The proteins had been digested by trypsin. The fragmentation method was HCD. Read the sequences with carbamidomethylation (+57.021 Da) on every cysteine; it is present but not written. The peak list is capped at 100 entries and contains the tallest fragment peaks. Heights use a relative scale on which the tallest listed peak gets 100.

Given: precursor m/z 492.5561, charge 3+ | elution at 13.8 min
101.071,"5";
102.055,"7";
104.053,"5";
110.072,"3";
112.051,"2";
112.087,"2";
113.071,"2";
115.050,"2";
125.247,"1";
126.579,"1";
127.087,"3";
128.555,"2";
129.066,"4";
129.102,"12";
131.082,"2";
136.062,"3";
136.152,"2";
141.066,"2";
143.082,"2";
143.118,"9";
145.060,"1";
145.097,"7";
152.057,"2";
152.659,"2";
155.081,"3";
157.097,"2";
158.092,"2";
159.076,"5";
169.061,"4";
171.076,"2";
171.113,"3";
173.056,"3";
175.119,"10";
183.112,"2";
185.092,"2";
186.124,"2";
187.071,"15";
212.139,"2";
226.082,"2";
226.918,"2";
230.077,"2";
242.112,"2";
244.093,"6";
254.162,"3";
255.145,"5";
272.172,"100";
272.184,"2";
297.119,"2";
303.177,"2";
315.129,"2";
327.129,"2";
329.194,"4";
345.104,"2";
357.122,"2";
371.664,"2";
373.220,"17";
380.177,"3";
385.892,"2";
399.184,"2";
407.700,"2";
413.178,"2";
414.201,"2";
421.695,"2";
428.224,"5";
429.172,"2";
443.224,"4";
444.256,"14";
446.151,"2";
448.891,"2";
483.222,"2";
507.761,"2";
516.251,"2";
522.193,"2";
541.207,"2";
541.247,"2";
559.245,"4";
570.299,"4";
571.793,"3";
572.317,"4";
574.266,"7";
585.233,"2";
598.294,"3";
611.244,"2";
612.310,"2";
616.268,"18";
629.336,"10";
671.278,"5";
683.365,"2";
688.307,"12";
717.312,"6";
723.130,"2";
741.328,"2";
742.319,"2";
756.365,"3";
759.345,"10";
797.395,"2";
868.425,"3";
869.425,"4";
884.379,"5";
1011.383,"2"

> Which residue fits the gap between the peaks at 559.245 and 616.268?
Measured gap 57.023 versus residue mass 57.021: a match to glycine (G).

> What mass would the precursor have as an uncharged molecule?
The m/z less the proton mass (1.00728), all multiplied by 3, is 1474.646 Da.

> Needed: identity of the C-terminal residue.
Arginine (R).

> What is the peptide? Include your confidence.
KGQEMNATGGDDPR (prob. 0.99)

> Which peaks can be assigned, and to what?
{"y1": 175.119, "y2": 272.172, "y5": 559.245, "y6": 616.268, "y7": 717.312, "b2": 186.124, "b4": 443.224, "b5": 574.266, "b6": 688.307, "b7": 759.345, "b7(2+)": 380.177, "y1-17": 158.092, "y2-18": 254.162, "y2-17": 255.145, "y9-18": 884.379, "b6-17": 671.278, "b7-18": 741.328, "b7-17": 742.319, "b7-17(2+)": 371.664, "b8-18(2+)": 421.695, "internal GG": 115.050, "internal TG-28": 131.082, "internal TG-18": 141.066, "internal GD-28": 145.060, "internal TG": 159.076, "internal GD": 173.056, "internal GGD": 230.077, "internal GQE-18": 297.119, "internal GQE": 315.129, "internal GGDD": 345.104, "Imm-Q": 101.071, "Imm-E": 102.055, "Imm-M": 104.053, "Imm-R-17": 112.087}

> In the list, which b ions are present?
b2, b4, b5, b6 and b7.

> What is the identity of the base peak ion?
Assignment for m/z 272.172: y2, i.e. the last 2 residues (PR), charge 1+.

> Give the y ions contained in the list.
y1, y2, y5, y6 and y7.